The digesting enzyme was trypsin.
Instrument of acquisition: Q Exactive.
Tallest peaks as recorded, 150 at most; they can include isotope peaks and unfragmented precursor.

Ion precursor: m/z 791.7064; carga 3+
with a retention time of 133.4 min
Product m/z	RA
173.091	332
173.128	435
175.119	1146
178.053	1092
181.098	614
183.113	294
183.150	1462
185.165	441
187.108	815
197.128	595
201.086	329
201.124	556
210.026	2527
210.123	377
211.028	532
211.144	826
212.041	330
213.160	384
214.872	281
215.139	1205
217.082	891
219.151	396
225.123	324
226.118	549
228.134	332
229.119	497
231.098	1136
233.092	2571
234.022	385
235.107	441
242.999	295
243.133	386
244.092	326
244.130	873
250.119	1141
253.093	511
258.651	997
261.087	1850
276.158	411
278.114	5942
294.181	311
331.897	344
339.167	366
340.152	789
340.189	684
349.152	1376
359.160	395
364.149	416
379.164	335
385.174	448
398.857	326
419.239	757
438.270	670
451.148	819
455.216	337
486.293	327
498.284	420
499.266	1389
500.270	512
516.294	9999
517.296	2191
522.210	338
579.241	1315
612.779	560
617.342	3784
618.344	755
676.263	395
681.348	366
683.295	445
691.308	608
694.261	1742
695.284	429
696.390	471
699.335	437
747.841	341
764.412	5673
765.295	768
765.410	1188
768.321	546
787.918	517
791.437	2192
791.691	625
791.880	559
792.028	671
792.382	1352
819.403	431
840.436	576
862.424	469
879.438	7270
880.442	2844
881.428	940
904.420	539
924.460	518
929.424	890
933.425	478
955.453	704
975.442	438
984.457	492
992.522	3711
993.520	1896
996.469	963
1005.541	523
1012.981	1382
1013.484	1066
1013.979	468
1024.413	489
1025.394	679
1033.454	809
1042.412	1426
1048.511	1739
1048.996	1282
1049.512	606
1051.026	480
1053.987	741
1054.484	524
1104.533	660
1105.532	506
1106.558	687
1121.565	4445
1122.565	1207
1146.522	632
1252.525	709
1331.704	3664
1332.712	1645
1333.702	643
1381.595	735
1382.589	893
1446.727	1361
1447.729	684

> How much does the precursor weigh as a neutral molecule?
M = (m/z − 1.00728) × 3 = 2372.097 Da.

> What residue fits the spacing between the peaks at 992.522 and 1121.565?
Gap of 129.043 observed, consistent with residue mass 129.043 for glutamate (E).

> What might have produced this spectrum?
YNAN[Deamidated]GYDKDPIEIDFTPPFR
Probability: 95%

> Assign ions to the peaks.
y1 175.119
internal PI-CO 183.150
internal ID-CO 201.124
y3^2 210.123
internal PI 211.144
internal IE-CO 215.139
internal IE-H2O 225.123
internal ID 229.119
internal IE 243.133
internal AN[Deamidated]G 244.092
internal DK 244.130
a2 250.119
y4^2 258.651
b2-NH3 261.087
b2 278.114
internal PIE 340.189
b3 349.152
internal DFT 364.149
y3 419.239
internal N[Deamidated]GYD 451.148
internal DPIE 455.216
y4-H2O 498.284
y4-NH3 499.266
y4-NH3 isotope 500.270
y4 516.294
y4 isotope 517.296
y5 617.342
y5 isotope 618.344
y18^3 699.335
b13^2 747.841
y6 764.412
y6 isotope 765.410
y13^2 787.918
y7 879.438
y7 isotope 880.442
y8 992.522
y8 isotope 993.520
y17^2 1012.981
y17^2 isotope 1013.484
y17^2 2nd isotope 1013.979
b9-H2O 1024.413
b9-NH3 1025.394
b9 1042.412
y18^2 1048.511
y9-NH3 1104.533
y9-NH3 isotope 1105.532
y9 1121.565
y9 isotope 1122.565
y11 1331.704
y11 isotope 1332.712
b12 1381.595
b12 isotope 1382.589
y12 1446.727
y12 isotope 1447.729